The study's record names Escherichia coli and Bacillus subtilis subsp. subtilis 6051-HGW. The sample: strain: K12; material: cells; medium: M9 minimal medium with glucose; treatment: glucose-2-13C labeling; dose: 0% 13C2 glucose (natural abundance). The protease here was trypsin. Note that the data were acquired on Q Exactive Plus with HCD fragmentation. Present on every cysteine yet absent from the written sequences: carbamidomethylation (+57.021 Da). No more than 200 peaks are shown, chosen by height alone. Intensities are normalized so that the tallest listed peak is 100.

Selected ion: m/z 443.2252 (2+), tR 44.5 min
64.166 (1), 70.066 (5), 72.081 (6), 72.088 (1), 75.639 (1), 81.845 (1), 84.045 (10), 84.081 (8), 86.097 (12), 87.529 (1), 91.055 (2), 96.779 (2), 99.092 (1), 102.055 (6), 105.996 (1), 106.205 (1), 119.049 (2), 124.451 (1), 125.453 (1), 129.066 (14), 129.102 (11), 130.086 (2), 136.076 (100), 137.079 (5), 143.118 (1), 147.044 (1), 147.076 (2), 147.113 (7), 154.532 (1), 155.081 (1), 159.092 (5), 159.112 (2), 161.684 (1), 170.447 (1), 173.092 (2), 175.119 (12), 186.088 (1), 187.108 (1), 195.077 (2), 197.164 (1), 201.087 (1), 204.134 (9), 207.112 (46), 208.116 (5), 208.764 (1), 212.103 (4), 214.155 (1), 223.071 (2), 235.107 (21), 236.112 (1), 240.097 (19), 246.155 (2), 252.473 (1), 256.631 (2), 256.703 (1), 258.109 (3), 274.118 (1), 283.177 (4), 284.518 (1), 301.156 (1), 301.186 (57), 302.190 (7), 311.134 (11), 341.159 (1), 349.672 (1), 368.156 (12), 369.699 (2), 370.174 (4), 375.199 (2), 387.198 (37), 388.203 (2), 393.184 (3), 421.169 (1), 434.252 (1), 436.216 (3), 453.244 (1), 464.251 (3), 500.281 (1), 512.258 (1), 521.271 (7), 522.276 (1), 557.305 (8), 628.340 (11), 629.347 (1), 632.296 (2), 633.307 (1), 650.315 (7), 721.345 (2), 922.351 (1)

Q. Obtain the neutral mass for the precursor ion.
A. 884.436 Da, i.e. (m/z − 1.00728) × 2.

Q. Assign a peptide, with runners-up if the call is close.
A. EQAGIPDR (secure, 99%)

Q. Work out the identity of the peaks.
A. 175.12 = y1, 387.20 = y3, 500.28 = y4, 557.31 = y5, 628.34 = y6, 258.11 = b2, 370.17 = y3-NH3, 369.70 = y7-H2O^2, 240.10 = b2-H2O, 311.13 = b3-H2O, 368.16 = b4-H2O, 102.06 = a1, 70.07 = Imm-P, 84.05 = Imm-E-H2O, 86.10 = Imm-L/I, 388.20 = y3 iso1, 629.35 = y6 iso1
Probably co-isolated: YAEGYPGK (2+), giving 147.11 = y1, 204.13 = y2, 235.11 = b2, 301.19 = y3, 421.17 = b4, 464.25 = y4, 521.27 = y5, 650.32 = y6